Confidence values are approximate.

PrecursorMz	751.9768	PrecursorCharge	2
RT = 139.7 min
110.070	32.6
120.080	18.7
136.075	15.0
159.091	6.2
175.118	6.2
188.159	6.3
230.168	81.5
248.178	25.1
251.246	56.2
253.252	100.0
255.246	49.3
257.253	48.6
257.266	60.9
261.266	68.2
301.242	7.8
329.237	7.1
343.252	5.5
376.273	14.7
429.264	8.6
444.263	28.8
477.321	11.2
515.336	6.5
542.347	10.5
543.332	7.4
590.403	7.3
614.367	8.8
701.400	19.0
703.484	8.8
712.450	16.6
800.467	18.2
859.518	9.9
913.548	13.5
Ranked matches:
- (+229.16)-VDVASVIITK(+229.16) (0.99)
Modified residues: a TMT 6/10/11-plex tag on the N-terminus and a TMT 6/10/11-plex tag on K10
Precursor mass error: -6.3 ppm
Cleavages seen: 9 of 9
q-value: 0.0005
Order taken from the database: none
Ions assigned:
110.070	32.6 <?>
120.080	18.7 <?>
136.075	15.0 <?>
159.091	6.2 <?>
175.118	6.2 <?>
188.159	6.3 <?>
230.168	81.5 <intact tag>
248.178	25.1 <?>
251.246	56.2 <?>
253.252	100.0 <?>
255.246	49.3 <?>
257.253	48.6 <?>
257.266	60.9 <?>
261.266	68.2 <?>
301.242	7.8 <a1>
329.237	7.1 <b1>
343.252	5.5 <?>
376.273	14.7 <y1>
429.264	8.6 <?>
444.263	28.8 <b2>
477.321	11.2 <y2>
515.336	6.5 <a3>
542.347	10.5 <?>
543.332	7.4 <b3>
590.403	7.3 <y3>
614.367	8.8 <b4>
701.400	19.0 <b5>
703.484	8.8 <y4>
712.450	16.6 <?>
800.467	18.2 <b6>
859.518	9.9 <?>
913.548	13.5 <b7>

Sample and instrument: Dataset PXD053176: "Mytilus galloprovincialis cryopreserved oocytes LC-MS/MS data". The biological source of the sample is Mytilus galloprovincialis. Conditions of this sample: material: oocytes; multiplexed conditions: seawater control, DMSO 1.5 M, ethylene glycol 1.5 M, each cryoprotectant with flash freezing or monitored slow freezing; fraction: 7. The digest was prepared with trypsin. What were the spectra measured on? LTQ Orbitrap Elite.